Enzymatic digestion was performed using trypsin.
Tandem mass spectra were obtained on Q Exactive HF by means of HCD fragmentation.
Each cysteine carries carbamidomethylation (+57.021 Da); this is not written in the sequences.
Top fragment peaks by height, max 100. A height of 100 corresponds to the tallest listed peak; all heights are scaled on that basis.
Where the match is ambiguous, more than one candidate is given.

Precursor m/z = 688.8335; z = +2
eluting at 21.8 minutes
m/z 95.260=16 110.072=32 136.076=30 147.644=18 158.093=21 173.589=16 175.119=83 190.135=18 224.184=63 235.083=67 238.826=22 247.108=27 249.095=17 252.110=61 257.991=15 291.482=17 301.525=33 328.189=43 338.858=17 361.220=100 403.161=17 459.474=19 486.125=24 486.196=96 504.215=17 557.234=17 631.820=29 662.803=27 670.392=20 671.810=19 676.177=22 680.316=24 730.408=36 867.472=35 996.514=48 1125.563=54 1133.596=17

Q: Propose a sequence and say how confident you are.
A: NHEEHAEILER, 99%

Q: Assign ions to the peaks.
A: 110.072 (Imm-H), 158.093 (y1-NH3), 175.119 (y1), 235.083 (b2-NH3), 252.110 (b2), 631.820 (y10++), 680.316 (parent-NH3++), 730.408 (y6), 867.472 (y7), 996.514 (y8), 1125.563 (y9)

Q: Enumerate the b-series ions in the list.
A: b2.

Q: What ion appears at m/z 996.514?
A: The signal at m/z 996.514 corresponds to y8, namely the last 8 residues (EHAEILER), charge 1+.